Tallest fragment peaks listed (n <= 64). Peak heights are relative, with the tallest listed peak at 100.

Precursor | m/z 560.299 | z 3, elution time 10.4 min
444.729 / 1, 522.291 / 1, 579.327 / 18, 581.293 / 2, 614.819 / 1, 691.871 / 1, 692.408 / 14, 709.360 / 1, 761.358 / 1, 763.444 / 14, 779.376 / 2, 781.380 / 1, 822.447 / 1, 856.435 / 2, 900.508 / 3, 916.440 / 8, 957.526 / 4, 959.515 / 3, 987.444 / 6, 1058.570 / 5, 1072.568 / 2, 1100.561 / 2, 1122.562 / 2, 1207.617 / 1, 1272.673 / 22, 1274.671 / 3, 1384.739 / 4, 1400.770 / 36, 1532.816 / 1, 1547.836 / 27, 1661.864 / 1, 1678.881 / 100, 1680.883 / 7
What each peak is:
1678.881 → parent
1400.770 → y13
1547.836 → y14
1272.673 → y12
579.327 → y5
763.444 → y7
692.408 → y6
916.440 → b8
1058.570 → y10
957.526 → y9
900.508 → y8
779.376 → b7
1100.561 → b10
1072.568 → a10
614.819 → b12(2+)
761.358 → b7-H2O
Peptide candidates:
#1 MFKDVTGHAIGAYIR	near certain
PTMs: none
Molecular formula: C76H119N21O20S
Monoisotopic mass: 1677.8661 Da
Intensity explained: 87%
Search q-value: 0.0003
Source protein: Right origin-binding protein (rob, P0ACI1)
Residues: 41-55
Observed mass: 1677.875 Da

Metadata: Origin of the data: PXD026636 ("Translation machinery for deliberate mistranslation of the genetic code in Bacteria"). Species: Escherichia coli. The sample: material: affinity-purified GFP-mCherry reporter protein; extract: trypsin and chymotrypsin digest. Protein cleavage by trypsin. MS/MS acquired on timsTOF Pro.